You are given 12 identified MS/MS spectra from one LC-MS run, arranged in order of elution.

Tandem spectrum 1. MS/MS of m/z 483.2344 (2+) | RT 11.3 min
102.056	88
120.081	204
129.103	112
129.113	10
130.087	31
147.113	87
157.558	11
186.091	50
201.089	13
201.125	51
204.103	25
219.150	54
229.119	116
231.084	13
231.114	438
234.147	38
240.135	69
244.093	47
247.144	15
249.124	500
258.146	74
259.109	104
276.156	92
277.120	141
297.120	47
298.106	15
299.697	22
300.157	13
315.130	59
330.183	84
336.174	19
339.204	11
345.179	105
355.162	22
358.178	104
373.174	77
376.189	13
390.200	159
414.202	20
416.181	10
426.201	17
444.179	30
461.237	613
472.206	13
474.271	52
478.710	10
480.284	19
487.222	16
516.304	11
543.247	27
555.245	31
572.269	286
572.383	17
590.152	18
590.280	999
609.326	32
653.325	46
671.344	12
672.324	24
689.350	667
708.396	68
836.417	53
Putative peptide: EFVEANEK (firm, 99%)
Calculated mass: 964.4502 Da
Precursor error: +4.2 ppm
Taxon: Methanococcus maripaludis
Order taken from the database: none
Matched peaks: y5 (590.280), y6 (689.350), y4 (461.237), a2 (249.124), y5-H2O (572.269), imm. F (120.081), y3 (390.200), b2 (277.120), VE internal (229.119), y1-H2O (129.103), y6^2+ (345.179), b2-H2O (259.109), b3-H2O (358.178), y2 (276.156), a1 (102.056), y1 (147.113), y3-NH3 (373.174), y2-H2O (258.146), EAN internal (315.130), FV-CO internal (219.150), y7 (836.417), VE-CO internal (201.125), EAN-H2O internal (297.120), NE internal (244.093), y1-NH3 (130.087), y6-NH3 (672.324), VEAN internal (414.202), y6-H2O^2+ (336.174), b4-H2O (487.222), FV internal (247.144), EA internal (201.089), VEA internal (300.157), b3 (376.189), y6-H2O (671.344)

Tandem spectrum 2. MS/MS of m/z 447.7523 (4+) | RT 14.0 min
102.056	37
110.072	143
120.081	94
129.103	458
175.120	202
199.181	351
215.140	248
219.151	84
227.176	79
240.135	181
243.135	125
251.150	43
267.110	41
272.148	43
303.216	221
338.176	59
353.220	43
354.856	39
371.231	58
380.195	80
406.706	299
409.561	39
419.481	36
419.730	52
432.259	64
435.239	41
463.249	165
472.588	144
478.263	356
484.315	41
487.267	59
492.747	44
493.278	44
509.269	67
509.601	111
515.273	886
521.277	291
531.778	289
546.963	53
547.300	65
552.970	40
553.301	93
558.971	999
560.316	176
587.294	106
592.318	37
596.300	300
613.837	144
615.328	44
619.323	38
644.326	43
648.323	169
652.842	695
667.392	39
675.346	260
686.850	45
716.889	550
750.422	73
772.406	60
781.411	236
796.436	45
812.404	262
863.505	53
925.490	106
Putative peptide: ILEKLEHLHDQEKR (firm, 99%)
Calculated mass: 1786.9690 Da
Precursor error: +6.2 ppm
Taxon: Nitratidesulfovibrio vulgaris
Order taken from the database: none
Matched peaks: y13^3+ (558.971), y10^2+ (652.842), y11^2+ (716.889), y11^3+ (478.263), a2 (199.181), y9^2+ (596.300), y6^2+ (406.706), y12^3+ (521.277), y8^2+ (531.778), y6 (812.404), y5 (675.346), LE-CO internal (215.140), y12^2+ (781.411), y2 (303.216), y1 (175.120), y4 (560.316), y7^2+ (463.249), imm. H (110.072), LE internal (243.135), y9-H2O^2+ (587.294), y7 (925.490), LEH internal (380.195), b2 (227.176), y3 (432.259), y12-H2O^2+ (772.406), y5^2+ (338.176), LEK internal (371.231), b7 (863.505), y13^4+ 13C (419.730), LEHL internal (493.278), HL internal (251.150), LEK-H2O internal (353.220), y10-NH3^2+ (644.326), y4-NH3^2+ (272.148), b4 (484.315), EH internal (267.110), y8^3+ (354.856), imm. E (102.056), y13^4+ (419.481)

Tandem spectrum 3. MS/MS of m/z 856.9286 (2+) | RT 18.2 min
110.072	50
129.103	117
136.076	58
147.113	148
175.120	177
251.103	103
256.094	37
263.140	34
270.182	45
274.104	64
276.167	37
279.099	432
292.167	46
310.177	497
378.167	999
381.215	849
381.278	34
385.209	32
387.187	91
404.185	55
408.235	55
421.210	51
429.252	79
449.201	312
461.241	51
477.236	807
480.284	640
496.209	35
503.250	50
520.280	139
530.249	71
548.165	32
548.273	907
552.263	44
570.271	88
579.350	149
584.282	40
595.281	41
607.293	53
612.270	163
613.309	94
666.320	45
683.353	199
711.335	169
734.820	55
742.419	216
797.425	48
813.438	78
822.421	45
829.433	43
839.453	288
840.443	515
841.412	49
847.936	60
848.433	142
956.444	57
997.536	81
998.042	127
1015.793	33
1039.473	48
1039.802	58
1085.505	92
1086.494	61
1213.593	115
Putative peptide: GSELIKEDLDHAETR (good, 90%)
Calculated mass: 1711.8377 Da
Precursor error: +2.9 ppm
Taxon: Nitratidesulfovibrio vulgaris
Order taken from the database: G1-E3, L9-D10, H11-E13
Matched peaks: y1 (175.120), y10 (1213.593), y5 (613.309), y9 (1085.505), b4 (387.187), b3 (274.104), precursor-H2O^2+ (847.936), y8 (956.444), y10^2+ (607.293), y7^2+ (421.210), imm. H (110.072), y7 (841.412), y2 (276.167), b3-H2O (256.094)

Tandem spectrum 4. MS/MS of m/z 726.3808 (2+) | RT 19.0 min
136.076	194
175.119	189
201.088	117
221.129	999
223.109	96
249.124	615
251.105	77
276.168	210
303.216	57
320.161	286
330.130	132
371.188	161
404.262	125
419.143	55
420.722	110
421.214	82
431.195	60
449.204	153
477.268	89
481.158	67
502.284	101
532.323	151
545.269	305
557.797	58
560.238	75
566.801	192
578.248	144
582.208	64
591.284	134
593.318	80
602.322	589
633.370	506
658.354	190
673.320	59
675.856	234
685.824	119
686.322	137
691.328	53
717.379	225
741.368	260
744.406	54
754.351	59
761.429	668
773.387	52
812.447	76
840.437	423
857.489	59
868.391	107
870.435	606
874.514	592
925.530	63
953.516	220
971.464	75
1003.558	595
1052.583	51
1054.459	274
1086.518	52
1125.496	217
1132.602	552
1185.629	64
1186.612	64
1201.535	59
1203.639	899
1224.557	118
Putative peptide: TFAEELQTQTKR (firm, 99%)
Calculated mass: 1450.7416 Da
Precursor error: +3.7 ppm
Taxon: Nitratidesulfovibrio vulgaris
Order taken from the database: none
Matched peaks: a2 (221.129), y10 (1203.639), y6 (761.429), b2 (249.124), y8 (1003.558), y7 (874.514), y10^2+ (602.322), y9 (1132.602), y5 (633.370), b3 (320.161), y11^2+ (675.856), precursor-H2O^2+ (717.379), y9^2+ (566.801), y1 (175.119), b4 (449.204), y4 (532.323), b5 (578.248), AEE internal (330.130), y3 (404.262), AE internal (201.088), y8^2+ (502.284), y10-H2O^2+ (593.318), b5-H2O (560.238), y10-NH3 (1186.612), y10-H2O (1185.629), b4-H2O (431.195), b6-H2O (673.320), y7-NH3 (857.489), y9-H2O^2+ (557.797), y2 (303.216), y6-NH3 (744.406), b6 (691.328)
Probable second peptide in the scan: RAEAAANGVIVAGENYGQGSSR (3+), giving y6 (591.284), b8 (741.368), y7 (754.351), b9 (840.437), y8 (868.391), b10 (953.516), b11 (1052.583), y10 (1054.459), y11 (1125.496), y12 (1224.557)

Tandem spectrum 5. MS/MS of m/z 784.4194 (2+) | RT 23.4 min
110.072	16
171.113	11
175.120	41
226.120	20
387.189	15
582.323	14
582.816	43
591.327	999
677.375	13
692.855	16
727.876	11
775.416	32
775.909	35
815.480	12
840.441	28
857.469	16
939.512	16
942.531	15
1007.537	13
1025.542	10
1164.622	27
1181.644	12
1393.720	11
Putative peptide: LGTDPQVYYLSRR (good, 90%)
Calculated mass: 1566.8154 Da
Precursor error: +5.6 ppm
Taxon: Nitratidesulfovibrio vulgaris
Order taken from the database: T3-D4, P5-V7, Y8-R12
Matched peaks: y9^2+ (591.327), y9-NH3^2+ (582.816), y1 (175.120), precursor-NH3^2+ (775.909), precursor-H2O^2+ (775.416), y6-NH3 (840.441), y9-NH3 (1164.622), PQ internal (226.120), y7-NH3 (939.512), y6 (857.469), b4 (387.189), y9-H2O^2+ (582.323), y5-NH3 (677.375), y9 (1181.644), b2 (171.113), b12 (1393.720), y12^2+ (727.876)

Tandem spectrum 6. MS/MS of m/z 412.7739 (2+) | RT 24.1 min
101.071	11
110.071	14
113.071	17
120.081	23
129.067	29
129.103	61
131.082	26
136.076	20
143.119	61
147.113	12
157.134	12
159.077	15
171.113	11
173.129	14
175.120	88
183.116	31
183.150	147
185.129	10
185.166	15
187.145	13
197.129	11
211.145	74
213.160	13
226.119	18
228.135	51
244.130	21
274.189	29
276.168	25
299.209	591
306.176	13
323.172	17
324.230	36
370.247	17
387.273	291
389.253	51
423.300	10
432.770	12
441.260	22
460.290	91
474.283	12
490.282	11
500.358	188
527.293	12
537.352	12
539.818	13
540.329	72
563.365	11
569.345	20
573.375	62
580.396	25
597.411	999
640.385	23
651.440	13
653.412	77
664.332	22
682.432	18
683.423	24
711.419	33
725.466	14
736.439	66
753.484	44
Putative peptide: AGVPILVR (firm, 99%)
Calculated mass: 823.5280 Da
Precursor error: +6.4 ppm
Taxon: Nitratidesulfovibrio vulgaris
Order taken from the database: A1-G2
Matched peaks: y5 (597.411), y5^2+ (299.209), y3 (387.273), y4 (500.358), PI-CO internal (183.150), y1 (175.120), PI internal (211.145), b3 (228.135), PIL internal (324.230), b2 (129.067), y2 (274.189), y3-NH3 (370.247), LV-CO internal (185.166), LV internal (213.160), a2 (101.071), VP internal (197.129), VPIL internal (423.300)

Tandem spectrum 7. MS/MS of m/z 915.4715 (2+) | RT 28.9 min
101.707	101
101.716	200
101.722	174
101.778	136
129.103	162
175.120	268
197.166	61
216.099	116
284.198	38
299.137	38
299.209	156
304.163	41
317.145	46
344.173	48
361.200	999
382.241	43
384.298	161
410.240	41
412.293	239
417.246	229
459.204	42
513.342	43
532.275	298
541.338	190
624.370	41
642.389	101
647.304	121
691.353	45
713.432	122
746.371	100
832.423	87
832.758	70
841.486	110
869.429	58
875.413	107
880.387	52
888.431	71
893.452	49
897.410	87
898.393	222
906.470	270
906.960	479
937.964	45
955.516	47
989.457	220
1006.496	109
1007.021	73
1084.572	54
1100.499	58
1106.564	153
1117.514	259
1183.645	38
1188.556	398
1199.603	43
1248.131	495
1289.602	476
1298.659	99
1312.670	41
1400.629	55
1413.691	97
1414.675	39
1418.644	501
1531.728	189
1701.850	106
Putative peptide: KGLIETAQNEVDDIER (firm, 99%)
Calculated mass: 1828.9167 Da
Precursor error: +6.4 ppm
Taxon: Nitratidesulfovibrio vulgaris
Order taken from the database: G2-L3
Matched peaks: y12 (1418.644), precursor-NH3^2+ (906.960), y11 (1289.602), y10 (1188.556), y4 (532.275), precursor-H2O^2+ (906.470), y1 (175.120), y9 (1117.514), b4 (412.293), y3 (417.246), y8 (989.457), b5 (541.338), y13 (1531.728), a4 (384.298), b3 (299.209), y5 (647.304), b8 (841.486), y7 (875.413), y15 (1701.850), b6 (642.389), y6 (746.371), b12 (1298.659), b13 (1413.691), y9-NH3 (1100.499), y12-H2O (1400.629), b10 (1084.572), b9 (955.516), a5 (513.342), y2 (304.163), b6-H2O (624.370), GLI internal (284.198), b11 (1183.645)

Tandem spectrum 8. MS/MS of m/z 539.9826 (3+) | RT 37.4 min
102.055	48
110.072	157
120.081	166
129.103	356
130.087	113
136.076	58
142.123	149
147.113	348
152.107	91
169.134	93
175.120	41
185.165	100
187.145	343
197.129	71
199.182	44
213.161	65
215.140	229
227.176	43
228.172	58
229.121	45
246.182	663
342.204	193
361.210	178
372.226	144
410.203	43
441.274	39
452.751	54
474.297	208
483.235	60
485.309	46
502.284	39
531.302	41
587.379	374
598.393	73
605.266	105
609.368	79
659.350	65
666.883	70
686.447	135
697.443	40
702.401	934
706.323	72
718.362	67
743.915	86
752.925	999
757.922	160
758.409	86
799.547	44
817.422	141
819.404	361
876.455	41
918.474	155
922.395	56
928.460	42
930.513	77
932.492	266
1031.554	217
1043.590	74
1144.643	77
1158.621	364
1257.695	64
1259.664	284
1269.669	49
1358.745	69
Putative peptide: LTADRFDLVLLDVK (firm, 99%)
Calculated mass: 1616.9138 Da
Precursor error: +7.5 ppm
Taxon: Nitratidesulfovibrio vulgaris
Order taken from the database: R5-D7
Matched peaks: y13^2+ (752.925), y12^2+ (702.401), y2 (246.182), y5 (587.379), b7 (819.404), y1-H2O (129.103), y1 (147.113), a2 (187.145), b8 (932.492), b2 (215.140), b9 (1031.554), y4 (474.297), LLD internal (342.204), y3 (361.210), imm. F (120.081), y6 (686.447), y1-NH3 (130.087), LV-CO internal (185.165), y13-H2O^2+ (743.915), y10^2+ (609.368), b10 (1144.643), b2-H2O (197.129), y11^2+ (666.883), LV internal (213.161), y2-H2O (228.172), DL internal (229.121), LL-CO internal (199.182), b7^2+ (410.203), LL internal (227.176), y13^3+ (502.284), DLVL internal (441.274)

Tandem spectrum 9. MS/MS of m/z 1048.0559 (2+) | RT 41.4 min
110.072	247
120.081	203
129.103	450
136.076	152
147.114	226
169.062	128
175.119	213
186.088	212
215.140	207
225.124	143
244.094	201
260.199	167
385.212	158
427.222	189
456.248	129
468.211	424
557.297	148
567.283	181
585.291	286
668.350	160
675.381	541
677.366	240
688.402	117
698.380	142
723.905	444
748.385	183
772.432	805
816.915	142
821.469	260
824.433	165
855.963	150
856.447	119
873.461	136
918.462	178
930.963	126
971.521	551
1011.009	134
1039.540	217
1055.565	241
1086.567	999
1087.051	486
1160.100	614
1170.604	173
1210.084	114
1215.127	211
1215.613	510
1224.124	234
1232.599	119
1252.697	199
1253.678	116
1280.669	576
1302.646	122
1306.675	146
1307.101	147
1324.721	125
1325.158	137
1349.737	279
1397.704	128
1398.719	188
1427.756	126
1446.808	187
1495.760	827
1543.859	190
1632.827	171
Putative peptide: LGVDLTVMVLRDDGYGMIK (good, 90%)
Calculated mass: 2094.0853 Da
Precursor error: +5.7 ppm
Taxon: Nitratidesulfovibrio vulgaris
Order taken from the database: L1-D4, L5-V7, M8-D13, G14-Y15, G16-M17
Matched peaks: y1-H2O (129.103), y1 (147.114), precursor-NH3^2+ (1039.540), y12 13C (1398.719), b17^2+ (918.462), y2 (260.199), b15^2+ (824.433), y6 (668.350), b4 (385.212), imm. Y (136.076), y15^2+ (855.963), y12 (1397.704), b13 (1427.756)
Probable second peptide in the scan: GQPSFDKQYLRDWLSAQPWDKTPPPPALPADVIAETR (4+), giving y1 (175.119), b2 (186.088), y6 (688.402), y9 (971.521), y12 (1252.697), y14 (1446.808), y15 (1543.859)

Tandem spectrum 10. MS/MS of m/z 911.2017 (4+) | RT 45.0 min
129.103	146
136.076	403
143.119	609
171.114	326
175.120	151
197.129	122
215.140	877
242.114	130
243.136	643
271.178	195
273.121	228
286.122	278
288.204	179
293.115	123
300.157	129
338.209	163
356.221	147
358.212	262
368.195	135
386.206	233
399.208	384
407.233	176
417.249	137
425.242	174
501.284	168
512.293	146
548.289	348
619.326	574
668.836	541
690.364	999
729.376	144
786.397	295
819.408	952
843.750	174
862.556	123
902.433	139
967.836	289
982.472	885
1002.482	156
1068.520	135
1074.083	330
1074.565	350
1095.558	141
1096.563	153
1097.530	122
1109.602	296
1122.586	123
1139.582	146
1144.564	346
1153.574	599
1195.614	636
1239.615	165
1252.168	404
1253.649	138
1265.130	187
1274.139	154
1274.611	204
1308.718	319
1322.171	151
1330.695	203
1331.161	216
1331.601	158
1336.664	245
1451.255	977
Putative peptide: AVEANIFHMGEEDLGKHGIGSLPGSLYEAAMELR (good, 90%)
Calculated mass: 3640.7654 Da
Precursor error: +3.4 ppm
Taxon: Nitratidesulfovibrio vulgaris
Order taken from the database: A1-V2, A4-L22, G24-S25
Matched peaks: y6 (690.364), y7 (819.408), y8 (982.472), EL-CO internal (215.140), EL internal (243.136), a2 (143.119), b22^2+ (1153.574), y5 (619.326), y12^2+ (668.836), imm. Y (136.076), y4 (548.289), b22-H2O^2+ (1144.564), b2 (171.114), y12 (1336.664), y2-NH3 (271.178), b25-H2O^2+ (1265.130), y2 (288.204), y11 (1239.615), y9 13C (1096.563), y1 (175.120), y9 (1095.558), y3 (417.249), PGS internal (242.114), b3 (300.157), YE internal (293.115)

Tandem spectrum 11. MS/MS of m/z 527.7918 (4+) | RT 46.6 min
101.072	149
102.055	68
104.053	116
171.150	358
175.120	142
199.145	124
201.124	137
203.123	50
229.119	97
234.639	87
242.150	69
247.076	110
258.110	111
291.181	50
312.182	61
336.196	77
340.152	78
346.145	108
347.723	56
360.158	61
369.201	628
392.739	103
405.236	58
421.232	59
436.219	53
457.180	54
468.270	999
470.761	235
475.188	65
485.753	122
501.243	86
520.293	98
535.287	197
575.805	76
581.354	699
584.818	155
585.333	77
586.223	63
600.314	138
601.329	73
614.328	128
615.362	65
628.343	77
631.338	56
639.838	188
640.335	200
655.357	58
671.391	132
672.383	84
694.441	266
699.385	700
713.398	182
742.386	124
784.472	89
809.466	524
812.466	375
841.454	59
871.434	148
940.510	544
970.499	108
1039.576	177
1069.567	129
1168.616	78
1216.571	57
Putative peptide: VVGRDTALQEVMDIIVGHR (firm, 99%)
Calculated mass: 2107.1208 Da
Precursor error: +8.2 ppm
Taxon: Nitratidesulfovibrio vulgaris
Order taken from the database: G3-T6
Matched peaks: y4 (468.270), b7 (699.385), y5 (581.354), y3 (369.201), y7 (809.466), b8 (812.466), a2 (171.150), y6 (694.441), b9^2+ (470.761), y11-NH3^2+ (640.335), b10^2+ (535.287), y11-H2O^2+ (639.838), y9 (1039.576), b11^2+ (584.818), imm. Q (101.072), y1 (175.120), EV-CO internal (201.124), a7 (671.391), b10 (1069.567), b2 (199.145), imm. M (104.053), QE internal (258.110), MD internal (247.076), VMD internal (346.145), y9^2+ (520.293), EV internal (229.119), a8 (784.472), y4^2+ (234.639), b6 (628.343), LQ internal (242.150), imm. E (102.055), EVMD internal (475.188), y2 (312.182), EVM internal (360.158), y7^2+ (405.236), y6^2+ (347.723), y5^2+ (291.181)

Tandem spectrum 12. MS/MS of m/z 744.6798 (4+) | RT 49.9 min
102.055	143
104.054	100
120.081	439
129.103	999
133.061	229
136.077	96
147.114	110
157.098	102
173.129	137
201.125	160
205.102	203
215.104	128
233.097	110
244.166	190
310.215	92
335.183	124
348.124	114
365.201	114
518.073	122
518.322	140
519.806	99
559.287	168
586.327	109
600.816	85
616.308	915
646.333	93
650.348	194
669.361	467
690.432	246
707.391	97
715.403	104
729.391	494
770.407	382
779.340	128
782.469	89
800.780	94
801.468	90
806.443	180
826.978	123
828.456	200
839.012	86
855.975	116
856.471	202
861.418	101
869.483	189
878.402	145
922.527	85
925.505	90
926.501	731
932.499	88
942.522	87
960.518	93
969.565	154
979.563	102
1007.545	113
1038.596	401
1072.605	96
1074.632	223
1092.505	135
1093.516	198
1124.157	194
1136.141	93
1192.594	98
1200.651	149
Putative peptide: SLKDAAKDLEEVLQAVKVPLVIGGSGNPK (firm, 99%)
Calculated mass: 2974.6703 Da
Precursor error: +6.6 ppm
Taxon: Methanococcus maripaludis
Order taken from the database: S1-L2, K3-A6, K7-L9, Q14-A15, K17-V18, P19-L20, G24-N27
Matched peaks: y1-H2O (129.103), y7 (616.308), y8 (729.391), y11 (1038.596), b20^2+ (1074.632), b16^2+ 13C (856.471), y9 (828.456), b21^2+ (1124.157), b12^2+ (650.348), y2 (244.166), b15^2+ (806.443), y6 (559.287), b2 (201.125), b18^2+ (969.565), imm. E (102.055), a2 (173.129), b16^2+ (855.975), y8^2+ (365.201), y1 (147.114), b6 (586.327), y11^2+ (519.806), VPL internal (310.215), b9-NH3 (925.505), y16^2+ (782.469), b9 (942.522), y17^2+ (839.012), b11^2+ (600.816)

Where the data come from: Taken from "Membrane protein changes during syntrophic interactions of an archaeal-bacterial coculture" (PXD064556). Species in the dataset: Nitratidesulfovibrio vulgaris str. Hildenborough and Methanococcus maripaludis S2. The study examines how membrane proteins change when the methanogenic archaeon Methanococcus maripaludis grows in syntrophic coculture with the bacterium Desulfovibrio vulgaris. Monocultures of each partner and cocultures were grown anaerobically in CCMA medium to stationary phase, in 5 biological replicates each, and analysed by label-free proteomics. Experimental condition: material: whole cells; medium: CCMA medium, anaerobic, 37 °C; time: stationary phase. The enzyme used for digestion was trypsin. Mass spectrometer Orbitrap Exploris 480, fragmentation HCD.